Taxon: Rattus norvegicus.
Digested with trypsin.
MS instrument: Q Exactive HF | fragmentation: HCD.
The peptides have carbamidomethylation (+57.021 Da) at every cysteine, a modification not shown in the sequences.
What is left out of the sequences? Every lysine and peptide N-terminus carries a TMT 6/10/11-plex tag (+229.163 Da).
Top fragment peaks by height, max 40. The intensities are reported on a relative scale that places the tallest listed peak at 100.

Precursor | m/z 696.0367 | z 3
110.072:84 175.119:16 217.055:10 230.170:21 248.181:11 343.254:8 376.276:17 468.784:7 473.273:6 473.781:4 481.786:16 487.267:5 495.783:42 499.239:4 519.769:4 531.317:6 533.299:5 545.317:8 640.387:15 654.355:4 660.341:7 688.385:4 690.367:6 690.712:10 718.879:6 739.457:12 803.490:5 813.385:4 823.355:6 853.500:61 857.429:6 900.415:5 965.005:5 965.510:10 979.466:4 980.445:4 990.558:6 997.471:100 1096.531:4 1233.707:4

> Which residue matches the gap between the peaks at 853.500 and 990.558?
Gap: 137.058 | Match: histidine (H) | Residue mass: 137.059

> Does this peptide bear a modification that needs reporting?
The answer is no.

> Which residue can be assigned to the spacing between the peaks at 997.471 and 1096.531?
Subtraction gives 99.060, which matches the residue mass of valine (V) (99.068).

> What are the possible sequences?
LPAEVNHVPSGPSNPADR (99%)

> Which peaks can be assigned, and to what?
110.072 is imm(H); 175.119 is y1; 230.170 is whole tag; 343.254 is b1; 487.267 is b7-NH3++; 495.783 is b7++; 499.239 is y10++; 545.317 is b8++; 640.387 is b4; 739.457 is b5; 813.385 is y8; 853.500 is b6; 900.415 is y9; 979.466 is y10-H2O; 980.445 is y10-NH3; 990.558 is b7; 997.471 is y10; 1096.531 is y11

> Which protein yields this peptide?
Spen family transcriptional repressor (Spen, F1M816), residues 3070 to 3087.

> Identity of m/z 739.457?
The peak at m/z 739.457 is the ion b5, which here means the first 5 residues (LPAEV), charge 1+.

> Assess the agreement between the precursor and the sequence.
The calculated m/z equals 696.0341; accordingly, the error equals +3.7 ppm.

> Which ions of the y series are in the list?
y1, y8, y9, y10 and y11.